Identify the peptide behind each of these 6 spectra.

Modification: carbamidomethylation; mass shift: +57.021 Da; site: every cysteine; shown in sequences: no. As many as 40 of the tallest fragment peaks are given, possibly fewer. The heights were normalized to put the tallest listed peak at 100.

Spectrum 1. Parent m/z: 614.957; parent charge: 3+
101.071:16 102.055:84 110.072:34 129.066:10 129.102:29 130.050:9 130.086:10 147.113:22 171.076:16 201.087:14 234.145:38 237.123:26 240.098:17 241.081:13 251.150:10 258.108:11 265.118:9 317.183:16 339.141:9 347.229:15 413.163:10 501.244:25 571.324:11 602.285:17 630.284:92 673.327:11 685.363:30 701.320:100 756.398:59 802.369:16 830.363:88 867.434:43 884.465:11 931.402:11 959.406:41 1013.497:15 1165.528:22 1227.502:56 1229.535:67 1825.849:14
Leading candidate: RQSEEAEEQANSHLSK
Probability correct: 99%
Mods: none
Chemical formula: C73H119N25O31
Calculated monoisotopic mass: 1841.8504 Da
Bonds covered: 11 of 15
Measured neutral mass: 1841.849 Da
Fragment matches: 701.320 -> b6 | 630.284 -> b5 | 830.363 -> b7 | 102.055 -> Imm-E | 756.398 -> y7 | 867.434 -> y8-NH3 | 959.406 -> b8 | 234.145 -> y2 | 110.072 -> Imm-H | 685.363 -> y6 | 129.102 -> y1-H2O | 501.244 -> b4 | 147.113 -> y1 | 602.285 -> a5 | 240.098 -> int EQ-H2O | 101.071 -> Imm-Q | 802.369 -> a7 | 347.229 -> y3 | 1013.497 -> y9 | 201.087 -> int EA | 258.108 -> int EQ | 571.324 -> y5 | 673.327 -> a6 | 884.465 -> y8 | 251.150 -> int HL | 130.086 -> y1-NH3 | 339.141 -> int NSH

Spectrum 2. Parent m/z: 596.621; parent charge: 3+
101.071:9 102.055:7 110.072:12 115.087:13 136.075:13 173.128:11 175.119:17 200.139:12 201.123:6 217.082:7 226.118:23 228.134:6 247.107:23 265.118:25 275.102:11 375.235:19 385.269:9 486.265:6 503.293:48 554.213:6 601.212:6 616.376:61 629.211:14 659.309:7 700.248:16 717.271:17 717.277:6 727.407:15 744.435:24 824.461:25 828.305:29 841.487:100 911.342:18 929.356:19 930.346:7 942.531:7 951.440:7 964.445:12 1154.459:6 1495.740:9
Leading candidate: EYGCHAQTPQIQSIR
Probability correct: 99%
Mods: only the fixed ones
Chemical formula: C75H118N24O25S
Calculated monoisotopic mass: 1786.8421 Da
Bonds covered: 8 of 14
Measured neutral mass: 1786.841 Da
Fragment matches: 841.487 -> y7 | 616.376 -> y5 | 503.293 -> y4 | 828.305 -> b7-H2O | 265.118 -> a2 | 824.461 -> y7-NH3 | 744.435 -> y6 | 226.118 -> int PQ | 929.356 -> b8-H2O | 375.235 -> y3 | 175.119 -> y1 | 700.248 -> b6-H2O | 727.407 -> y6-NH3 | 629.211 -> b5-H2O | 136.075 -> Imm-Y | 110.072 -> Imm-H | 275.102 -> b2-H2O | 173.128 -> int SI-CO | 101.071 -> Imm-Q | 1495.740 -> y13 | 102.055 -> a1 | 942.531 -> y8 | 930.346 -> b8-NH3 | 486.265 -> y4-NH3 | 1154.459 -> b10-H2O | 201.123 -> int SI

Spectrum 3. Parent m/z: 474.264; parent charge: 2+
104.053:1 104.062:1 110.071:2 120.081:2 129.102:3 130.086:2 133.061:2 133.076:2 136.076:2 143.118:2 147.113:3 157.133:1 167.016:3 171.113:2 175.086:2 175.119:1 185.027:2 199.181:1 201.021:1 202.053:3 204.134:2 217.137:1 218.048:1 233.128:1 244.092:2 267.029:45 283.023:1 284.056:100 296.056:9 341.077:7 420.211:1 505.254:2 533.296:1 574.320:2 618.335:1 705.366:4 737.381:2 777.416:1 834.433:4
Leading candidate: VAMIITDGK
Probability correct: 90%
Mods: none
Chemical formula: C41H74N10O13S
Calculated monoisotopic mass: 946.5158 Da
Bonds covered: 5 of 8
Measured neutral mass: 946.513 Da
Fragment matches: 129.102 -> y1-H2O | 147.113 -> y1 | 143.118 -> a2 | 130.086 -> y1-NH3 | 171.113 -> b2 | 204.134 -> y2 | 533.296 -> y5 | 104.053 -> Imm-M | 420.211 -> y4 | 777.416 -> y7

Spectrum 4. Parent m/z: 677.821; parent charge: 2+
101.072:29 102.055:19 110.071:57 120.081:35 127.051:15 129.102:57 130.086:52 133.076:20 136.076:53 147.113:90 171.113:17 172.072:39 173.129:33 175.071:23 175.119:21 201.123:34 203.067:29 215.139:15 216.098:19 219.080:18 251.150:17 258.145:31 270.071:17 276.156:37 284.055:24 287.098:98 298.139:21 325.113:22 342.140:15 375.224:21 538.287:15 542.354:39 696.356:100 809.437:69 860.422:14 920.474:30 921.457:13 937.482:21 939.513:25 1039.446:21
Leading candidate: GNDMQIGTYVEK
Probability correct: 99%
Mods: none
Chemical formula: C57H91N15O21S
Calculated monoisotopic mass: 1353.6235 Da
Bonds covered: 8 of 11
Measured neutral mass: 1353.627 Da
Fragment matches: 696.356 -> y6 | 287.098 -> b3 | 147.113 -> y1 | 809.437 -> y7 | 129.102 -> y1-H2O | 136.076 -> Imm-Y | 130.086 -> y1-NH3 | 172.072 -> b2 | 276.156 -> y2 | 258.145 -> y2-H2O | 920.474 -> y8-NH3 | 101.072 -> Imm-Q | 375.224 -> y3 | 102.055 -> Imm-E | 171.113 -> int IG | 270.071 -> b3-NH3 | 538.287 -> y4

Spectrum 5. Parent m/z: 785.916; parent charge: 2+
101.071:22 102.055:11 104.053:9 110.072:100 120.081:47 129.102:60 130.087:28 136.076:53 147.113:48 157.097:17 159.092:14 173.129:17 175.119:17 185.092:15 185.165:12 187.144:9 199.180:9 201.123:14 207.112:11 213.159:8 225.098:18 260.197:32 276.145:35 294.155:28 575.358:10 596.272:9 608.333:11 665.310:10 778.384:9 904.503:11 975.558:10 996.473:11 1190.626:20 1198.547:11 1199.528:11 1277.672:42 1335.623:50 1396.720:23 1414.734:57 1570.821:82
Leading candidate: GVHSSQATLDMALLK
Probability correct: 99%
Mods: none
Chemical formula: C67H115N19O22S
Calculated monoisotopic mass: 1569.8185 Da
Bonds covered: 9 of 14
Measured neutral mass: 1569.817 Da
Fragment matches: 110.072 -> Imm-H | 1570.821 -> prec | 129.102 -> a2 | 1414.734 -> y13 | 147.113 -> y1 | 1277.672 -> y12 | 276.145 -> b3-H2O | 260.197 -> y2 | 130.087 -> y1-NH3 | 294.155 -> b3 | 1396.720 -> y13-H2O | 101.071 -> Imm-Q | 1190.626 -> y11 | 225.098 -> int HS | 157.097 -> b2 | 996.473 -> b10 | 1198.547 -> b12 | 904.503 -> y8 | 575.358 -> y5 | 975.558 -> y9 | 104.053 -> Imm-M | 596.272 -> b6

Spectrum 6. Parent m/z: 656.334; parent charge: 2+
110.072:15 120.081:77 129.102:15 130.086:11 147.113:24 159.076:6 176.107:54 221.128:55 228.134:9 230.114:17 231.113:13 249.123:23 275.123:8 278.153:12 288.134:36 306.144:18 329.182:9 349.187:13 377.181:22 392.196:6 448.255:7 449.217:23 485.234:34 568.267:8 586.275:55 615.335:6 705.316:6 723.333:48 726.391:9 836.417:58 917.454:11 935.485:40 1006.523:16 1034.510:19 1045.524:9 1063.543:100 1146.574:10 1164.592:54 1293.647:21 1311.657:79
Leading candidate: FTGAVLHHGNMK
Probability correct: 99%
Mods: none
Chemical formula: C58H90N18O15S
Calculated monoisotopic mass: 1310.6554 Da
Bonds covered: 11 of 11
Measured neutral mass: 1310.653 Da
Fragment matches: 1063.543 -> y10 | 1311.657 -> prec | 120.081 -> Imm-F | 836.417 -> y7 | 586.275 -> y5 | 221.128 -> a2 | 1164.592 -> y11 | 723.333 -> y6 | 935.485 -> y8 | 288.134 -> b3-H2O | 147.113 -> y1 | 249.123 -> b2 | 449.217 -> y4 | 377.181 -> b4 | 1034.510 -> b10 | 306.144 -> b3 | 230.114 -> int TGA | 1006.523 -> y9 | 110.072 -> Imm-H | 129.102 -> y1-H2O | 349.187 -> a4 | 231.113 -> b2-H2O | 278.153 -> y2 | 130.086 -> y1-NH3 | 1146.574 -> y11-H2O | 329.182 -> int TGAV | 228.134 -> int GAV | 726.391 -> b7 | 275.123 -> int HH | 392.196 -> y3 | 159.076 -> int TG

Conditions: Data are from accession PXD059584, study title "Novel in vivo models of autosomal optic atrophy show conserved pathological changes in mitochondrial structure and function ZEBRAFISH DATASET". The sample was prepared from Danio rerio. Digestion protease: trypsin. Acquisition was done on Q Exactive. Where isotope peaks gave a fragment's charge, it was converted to its singly charged m/z.